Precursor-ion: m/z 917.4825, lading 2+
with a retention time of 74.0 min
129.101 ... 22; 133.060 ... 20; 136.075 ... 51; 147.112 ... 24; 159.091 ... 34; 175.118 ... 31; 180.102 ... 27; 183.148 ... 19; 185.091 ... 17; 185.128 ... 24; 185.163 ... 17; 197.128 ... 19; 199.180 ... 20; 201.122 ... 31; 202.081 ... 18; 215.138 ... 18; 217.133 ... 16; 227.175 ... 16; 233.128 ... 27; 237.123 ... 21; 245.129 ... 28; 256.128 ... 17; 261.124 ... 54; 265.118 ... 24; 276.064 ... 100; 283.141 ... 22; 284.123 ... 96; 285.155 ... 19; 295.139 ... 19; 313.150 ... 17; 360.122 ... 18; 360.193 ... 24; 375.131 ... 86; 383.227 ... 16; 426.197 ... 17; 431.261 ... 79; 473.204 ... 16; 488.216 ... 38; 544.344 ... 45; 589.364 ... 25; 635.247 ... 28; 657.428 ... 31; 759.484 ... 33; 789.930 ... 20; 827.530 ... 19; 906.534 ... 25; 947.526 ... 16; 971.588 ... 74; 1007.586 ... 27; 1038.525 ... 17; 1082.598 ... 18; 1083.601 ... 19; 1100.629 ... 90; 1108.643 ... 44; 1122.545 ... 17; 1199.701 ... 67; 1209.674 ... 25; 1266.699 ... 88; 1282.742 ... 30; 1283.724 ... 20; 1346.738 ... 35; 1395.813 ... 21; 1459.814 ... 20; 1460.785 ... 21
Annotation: 147.112 y1 +K, 431.261 y4 +GNL, 544.344 y5 +L, 657.428 y6 +L, 827.530 y8 +GL, 971.588 y10 +GS, 1100.629 y11 +E, 1199.701 y12 +V, 1346.738 y13 +M(+15.99), 1459.814 y14 +L, 276.064 b2 +DC(+57.02), 375.131 b3 +V, 488.216 b4 +L, 635.247 b5 +M(+15.99), 129.101 y1-18, 1083.601 y11-17, 1395.813 y14-64, 202.081 int GSG, 285.155 int LGN, 360.193 int VLM(+15.99)
Ranked matches:
1. DC(+57.02)VLM(+15.99)VEGSGLLLGNLK (90%)
Mods: carbamidomethylation on C2 and oxidation on M5 | Molecular formula: C78H136N20O26S2 | Explained intensity: 42% | Backbone bonds with an ion: 11 of 16 | Organism: Homo sapiens | Order taken from the database: D1-C2, G8-S9, G10-L11, G14-L16

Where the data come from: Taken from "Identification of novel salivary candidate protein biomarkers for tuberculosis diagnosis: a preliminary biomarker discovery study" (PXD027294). Sample species: Homo sapiens. The sample: material: saliva. Protease used: trypsin. Mass spectrometer: Q Exactive. Fragmentation method: HCD.